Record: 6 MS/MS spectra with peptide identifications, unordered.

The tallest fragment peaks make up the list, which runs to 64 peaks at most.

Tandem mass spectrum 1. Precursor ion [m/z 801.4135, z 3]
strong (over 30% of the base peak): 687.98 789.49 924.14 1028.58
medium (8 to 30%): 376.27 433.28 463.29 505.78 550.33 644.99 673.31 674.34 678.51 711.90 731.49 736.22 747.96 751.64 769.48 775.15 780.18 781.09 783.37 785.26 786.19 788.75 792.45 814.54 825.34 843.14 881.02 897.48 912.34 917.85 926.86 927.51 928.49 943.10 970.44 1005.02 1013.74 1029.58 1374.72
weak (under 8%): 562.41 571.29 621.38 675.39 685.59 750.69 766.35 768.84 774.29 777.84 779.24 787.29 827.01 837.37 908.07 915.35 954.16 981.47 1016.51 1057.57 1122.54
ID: (tmt)-EVIC(cam)PSIPGYGYSEASSK(tmt)
Match confidence: 0.99
Elemental formula: C101[13C]8H170N22[15N]2O34S
Protein's organism: Rattus norvegicus
Stretches of unproven order: E1-I3, P5-S6, P8-Y10, G11-Y12
Peak identities:
y1	376.27
y2	463.29
y3	550.33
b3	571.29
y4	621.38
b10^2+	673.31
y11^2+	687.98
b4	731.49
b12^2+	783.37
b13^2+	827.01
y6	837.37
b6-H2O	897.48
b6	915.35
b15^2+	926.86
b16^2+	970.44
b17-H2O^2+	1005.02
b7	1028.58
b7 M+1	1029.58
y8	1057.57
y11	1374.72

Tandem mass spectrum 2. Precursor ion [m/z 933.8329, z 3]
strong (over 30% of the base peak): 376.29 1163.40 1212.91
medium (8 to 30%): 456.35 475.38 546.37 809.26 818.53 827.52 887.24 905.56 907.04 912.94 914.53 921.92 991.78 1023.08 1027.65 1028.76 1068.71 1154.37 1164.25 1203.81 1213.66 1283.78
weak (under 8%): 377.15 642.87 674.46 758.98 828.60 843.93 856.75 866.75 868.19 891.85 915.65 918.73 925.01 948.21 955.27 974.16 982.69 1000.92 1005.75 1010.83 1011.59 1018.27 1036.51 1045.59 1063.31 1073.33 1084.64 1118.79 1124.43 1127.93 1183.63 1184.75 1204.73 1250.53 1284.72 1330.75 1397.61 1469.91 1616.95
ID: (tmt)-ILGSGGLSIGQAGEFDYSGSQAVK(tmt)
Match confidence: 0.99
Elemental formula: C118[13C]8H201N29[15N]2O40
Protein's organism: Rattus norvegicus
Stretches of unproven order: I1-L2, G3-L7, Q11-A12, G13-E14, G19-S20
Peak identities:
y1	376.29
y1 M+1	377.15
b2	456.35
y2	475.38
y3	546.37
y4	674.46
y12^2+	758.98
b15^2+	809.26
y6	818.53
b7	827.52
b7 M+1	828.60
y15^2+	887.24
y7	905.56
b8	914.53
b17^2+	948.21
b18-H2O^2+	982.69
b18^2+	991.78
b9	1027.65
b9 M+1	1028.76
y8	1068.71
b10	1084.64
b22-H2O^2+	1154.37
b22^2+	1163.40
y9	1183.63
b23-H2O^2+	1203.81
b23^2+	1212.91
b12	1283.78
b12 M+1	1284.72
y10	1330.75
b14	1469.91
b15	1616.95

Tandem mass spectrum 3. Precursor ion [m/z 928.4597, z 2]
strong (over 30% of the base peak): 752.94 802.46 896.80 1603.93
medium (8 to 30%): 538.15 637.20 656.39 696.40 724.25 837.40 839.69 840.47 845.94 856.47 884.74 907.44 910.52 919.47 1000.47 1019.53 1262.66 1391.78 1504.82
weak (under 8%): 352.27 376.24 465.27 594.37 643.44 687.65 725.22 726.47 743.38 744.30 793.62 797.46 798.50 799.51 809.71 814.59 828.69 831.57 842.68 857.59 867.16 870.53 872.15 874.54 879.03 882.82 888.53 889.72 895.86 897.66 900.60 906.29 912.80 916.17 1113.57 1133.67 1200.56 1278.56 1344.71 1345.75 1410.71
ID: (tmt)-ESPLSLYNEELVSM(ox)
Match confidence: 0.99
Elemental formula: C78[13C]4H131N16[15N]O29S
Protein's organism: Rattus norvegicus
Stretches of unproven order: E1-S2, P3-L4, S13-M14
Peak identities:
y3	352.27
y4	465.27
y5	594.37
b4	656.39
b5	743.38
y7	837.40
b6	856.47
b6 M+1	857.59
precursor-H2O^2+	919.47
y8	1000.47
b7	1019.53
y9	1113.57
b8	1133.67
y10	1200.56
b9	1262.66
b10	1391.78
y12	1410.71
b11	1504.82
b12	1603.93

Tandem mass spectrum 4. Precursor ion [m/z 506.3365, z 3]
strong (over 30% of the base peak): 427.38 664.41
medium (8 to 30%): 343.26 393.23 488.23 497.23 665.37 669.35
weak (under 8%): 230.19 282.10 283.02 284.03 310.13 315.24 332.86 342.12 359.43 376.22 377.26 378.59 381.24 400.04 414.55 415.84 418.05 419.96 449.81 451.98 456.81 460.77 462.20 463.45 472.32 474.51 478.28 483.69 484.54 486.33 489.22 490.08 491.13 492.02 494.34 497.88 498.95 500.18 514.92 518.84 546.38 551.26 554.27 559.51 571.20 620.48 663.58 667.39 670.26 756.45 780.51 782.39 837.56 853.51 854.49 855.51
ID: (tmt)-LAHLPPLGLK(tmt)
Match confidence: 0.99
Elemental formula: C67[13C]8H127N15[15N]2O15
Protein's organism: Rattus norvegicus
Stretches of unproven order: A2-H3, P6-L7, G8-L9
Peak identities:
a1	315.24
b1	343.26
y1	376.22
b5^2+	381.24
y6^2+	427.38
y2-NH3	472.32
y3	546.38
b3	551.26
b4	664.41
b4 M+1	665.37
y5	756.45
y6	853.51
y6 M+1	854.49

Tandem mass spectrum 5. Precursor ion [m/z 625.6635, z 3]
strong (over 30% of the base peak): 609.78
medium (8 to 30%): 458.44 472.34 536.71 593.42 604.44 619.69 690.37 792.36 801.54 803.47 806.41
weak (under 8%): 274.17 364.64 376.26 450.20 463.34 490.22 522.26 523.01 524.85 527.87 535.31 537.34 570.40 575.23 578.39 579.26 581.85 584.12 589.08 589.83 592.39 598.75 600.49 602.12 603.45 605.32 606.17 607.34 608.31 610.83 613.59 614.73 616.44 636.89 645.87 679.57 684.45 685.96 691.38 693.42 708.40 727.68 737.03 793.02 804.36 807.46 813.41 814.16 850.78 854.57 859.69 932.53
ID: (tmt)-YQLGDHELSLSEVR
Match confidence: 0.99
Elemental formula: C79[13C]4H132N21[15N]O27
Protein's organism: Rattus norvegicus
Stretches of unproven order: Y1-D5, V13-R14
Peak identities:
y2	274.17
b6^2+ or y4-H2O	472.34
y4	490.22
y9^2+	535.31
b7^2+	536.71
b8^2+	593.42
y5	603.45
precursor-H2O^3+	619.69
b9^2+	636.89
y6	690.37
b10^2+	693.42
b11^2+	737.03
b12-H2O^2+	792.36
b12^2+	801.54
y7	803.47
y7 M+1	804.36
b5	806.41
b5 M+1	807.46
y8	932.53

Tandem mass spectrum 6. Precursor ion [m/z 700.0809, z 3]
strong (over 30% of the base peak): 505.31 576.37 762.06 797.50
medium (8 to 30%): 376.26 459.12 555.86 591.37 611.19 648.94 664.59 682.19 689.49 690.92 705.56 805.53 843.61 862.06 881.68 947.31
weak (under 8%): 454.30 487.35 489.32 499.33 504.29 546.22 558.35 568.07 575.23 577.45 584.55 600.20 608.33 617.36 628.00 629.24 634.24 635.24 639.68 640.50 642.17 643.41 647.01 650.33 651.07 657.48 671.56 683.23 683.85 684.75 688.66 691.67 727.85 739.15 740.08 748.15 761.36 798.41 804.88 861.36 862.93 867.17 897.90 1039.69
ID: (tmt)-LLLC(cam)NPGLADLIAEK(tmt)
Match confidence: 0.90
Elemental formula: C89[13C]8H166N20[15N]2O26S
Protein's organism: Rattus norvegicus
Stretches of unproven order: L1-N5, P6-G7
Peak identities:
y1	376.26
y2-H2O	487.35
b7^2+	499.33
y2	505.31
b8^2+	555.86
y3-H2O	558.35
y3	576.37
y3 M+1	577.45
b9^2+	591.37
b10^2+	648.94
y4	689.49
b11^2+	705.56
b12^2+	762.06
b13^2+	797.50
b5	843.61
b14^2+	862.06

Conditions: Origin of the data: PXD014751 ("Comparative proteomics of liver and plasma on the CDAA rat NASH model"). The sample originates from Rattus norvegicus. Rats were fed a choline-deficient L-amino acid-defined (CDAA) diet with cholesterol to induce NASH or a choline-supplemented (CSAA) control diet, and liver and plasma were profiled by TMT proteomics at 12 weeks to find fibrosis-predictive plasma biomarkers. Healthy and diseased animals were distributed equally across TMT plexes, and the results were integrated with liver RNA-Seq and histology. Experimental condition: strain: Han Wistar (RjHan:WI); time: 12 weeks on diet; diet: CDAA and CSAA animals mixed in one TMT plex. Proteolytic enzyme: trypsin. Spectra were recorded on Orbitrap Fusion Lumos using CID fragmentation. Fragment tolerance: 0.5 m/z.